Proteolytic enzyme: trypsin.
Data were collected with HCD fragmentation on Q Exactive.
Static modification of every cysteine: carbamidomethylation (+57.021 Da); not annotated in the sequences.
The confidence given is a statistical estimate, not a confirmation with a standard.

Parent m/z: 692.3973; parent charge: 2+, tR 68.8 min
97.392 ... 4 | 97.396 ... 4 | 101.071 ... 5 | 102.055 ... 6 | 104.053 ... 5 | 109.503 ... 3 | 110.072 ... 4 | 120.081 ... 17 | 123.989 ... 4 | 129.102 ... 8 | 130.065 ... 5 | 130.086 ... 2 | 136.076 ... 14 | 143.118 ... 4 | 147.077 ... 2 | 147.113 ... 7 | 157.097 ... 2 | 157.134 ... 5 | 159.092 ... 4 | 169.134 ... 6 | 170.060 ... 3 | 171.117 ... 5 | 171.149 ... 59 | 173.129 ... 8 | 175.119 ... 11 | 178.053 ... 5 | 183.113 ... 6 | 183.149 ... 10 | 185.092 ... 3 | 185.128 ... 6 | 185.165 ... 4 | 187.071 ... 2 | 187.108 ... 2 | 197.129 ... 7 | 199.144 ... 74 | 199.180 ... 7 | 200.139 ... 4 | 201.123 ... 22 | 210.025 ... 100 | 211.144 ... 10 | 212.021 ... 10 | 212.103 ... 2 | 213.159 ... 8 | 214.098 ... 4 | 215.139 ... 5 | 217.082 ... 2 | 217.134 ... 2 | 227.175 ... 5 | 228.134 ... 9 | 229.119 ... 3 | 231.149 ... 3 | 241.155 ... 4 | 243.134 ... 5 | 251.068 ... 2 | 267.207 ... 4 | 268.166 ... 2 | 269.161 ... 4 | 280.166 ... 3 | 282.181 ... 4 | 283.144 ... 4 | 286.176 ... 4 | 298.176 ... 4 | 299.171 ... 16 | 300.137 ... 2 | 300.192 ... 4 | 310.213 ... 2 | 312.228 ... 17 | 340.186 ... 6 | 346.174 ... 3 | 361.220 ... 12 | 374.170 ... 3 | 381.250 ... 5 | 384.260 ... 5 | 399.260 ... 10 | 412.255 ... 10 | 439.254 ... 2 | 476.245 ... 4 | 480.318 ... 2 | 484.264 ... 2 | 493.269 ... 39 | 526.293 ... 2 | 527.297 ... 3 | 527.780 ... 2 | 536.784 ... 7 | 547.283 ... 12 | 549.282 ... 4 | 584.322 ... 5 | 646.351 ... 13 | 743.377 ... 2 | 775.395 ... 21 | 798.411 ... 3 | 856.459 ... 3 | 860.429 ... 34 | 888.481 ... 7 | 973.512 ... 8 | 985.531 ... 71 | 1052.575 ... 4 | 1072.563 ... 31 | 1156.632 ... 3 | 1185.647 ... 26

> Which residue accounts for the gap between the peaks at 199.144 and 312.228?
The spacing of 113.084 matches leucine or isoleucine (L/I), whose residue mass is 113.084.

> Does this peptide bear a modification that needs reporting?
Modifications to report: none.

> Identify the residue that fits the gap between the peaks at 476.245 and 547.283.
They sit 71.038 apart, and that matches alanine (A) (residue mass 71.037).

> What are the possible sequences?
VVLSPLEVADSVR
Posterior probability: 99%
Not ruled out: n/a

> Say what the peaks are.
[(175.119, "y1"), (361.220, "y3"), (476.245, "y4"), (547.283, "y5"), (646.351, "y6"), (775.395, "y7"), (888.481, "y8"), (985.531, "y9"), (493.269, "y9(2+)"), (1072.563, "y10"), (536.784, "y10(2+)"), (1185.647, "y11"), (199.144, "b2"), (312.228, "b3"), (399.260, "b4"), (484.264, "y9-H2O(2+)"), (527.780, "y10-H2O(2+)"), (584.322, "y11-H2O(2+)"), (381.250, "b4-H2O"), (171.149, "a2"), (157.097, "internal SP-CO"), (173.129, "internal LS-CO"), (183.113, "internal LS-H2O"), (183.149, "internal PL-CO"), (185.092, "internal SP"), (185.165, "internal VL-CO"), (187.071, "internal AD"), (187.108, "internal SV"), (201.123, "internal LS"), (211.144, "internal PL"), (213.159, "internal VL"), (215.139, "internal LE-CO"), (229.119, "internal EV"), (243.134, "internal LE"), (280.166, "internal LSP-H2O"), (282.181, "internal VLS-H2O"), (298.176, "internal LSP"), (300.192, "internal VLS"), (340.186, "internal PLE"), (439.254, "internal PLEV"), (102.055, "immonium E")]